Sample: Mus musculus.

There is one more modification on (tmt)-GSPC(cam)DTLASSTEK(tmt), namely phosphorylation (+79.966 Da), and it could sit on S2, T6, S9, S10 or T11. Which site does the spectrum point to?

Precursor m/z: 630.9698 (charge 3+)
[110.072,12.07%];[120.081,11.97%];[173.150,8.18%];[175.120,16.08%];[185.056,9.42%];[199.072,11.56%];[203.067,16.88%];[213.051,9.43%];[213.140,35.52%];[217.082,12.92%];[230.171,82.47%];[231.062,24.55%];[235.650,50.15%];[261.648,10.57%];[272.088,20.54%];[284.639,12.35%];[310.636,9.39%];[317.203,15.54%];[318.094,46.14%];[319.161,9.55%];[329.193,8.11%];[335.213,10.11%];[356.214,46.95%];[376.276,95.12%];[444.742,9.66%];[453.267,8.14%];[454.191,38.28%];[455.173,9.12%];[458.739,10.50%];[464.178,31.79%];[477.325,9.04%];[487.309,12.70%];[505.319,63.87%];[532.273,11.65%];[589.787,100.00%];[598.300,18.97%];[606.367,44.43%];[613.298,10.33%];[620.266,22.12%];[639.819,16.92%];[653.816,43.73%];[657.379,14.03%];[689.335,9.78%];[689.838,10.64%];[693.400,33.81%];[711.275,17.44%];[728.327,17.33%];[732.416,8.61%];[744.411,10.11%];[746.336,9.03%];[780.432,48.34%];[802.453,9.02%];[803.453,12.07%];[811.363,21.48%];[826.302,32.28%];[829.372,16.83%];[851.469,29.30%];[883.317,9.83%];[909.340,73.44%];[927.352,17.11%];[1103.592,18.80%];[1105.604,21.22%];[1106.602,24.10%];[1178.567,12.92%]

The modified site is S2, giving (tmt)-GS(ph)PC(cam)DTLASSTEK(tmt). The observation of b2 at 454.191, b4 at 711.275 and b5 at 826.302 is consistent with S2 and inconsistent with T6. The fragment evidence, b2 at 454.191, y5 at 780.432 and b5 at 826.302, agrees with S2 but not with S9. The observation of b2 at 454.191, y4 at 693.400 and y5 at 780.432 is consistent with S2 and inconsistent with S10.

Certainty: 99%
Matched peaks: 376.276 [y1], 505.319 [y2], 606.367 [y3], 693.400 [y4], 780.432 [y5], 851.469 [y6], 454.191 [b2], 711.275 [b4], 826.302 [b5], 927.352 [b6], 487.309 [y2-H2O], 356.214 [b2-H3PO4], 453.267 [b3-H3PO4], 613.298 [b4-H3PO4], 728.327 [b5-H3PO4], 829.372 [b6-H3PO4], 909.340 [b6-H2O], 199.072 [internal DT-H2O], 217.082 [internal DT], 230.171 [whole tag]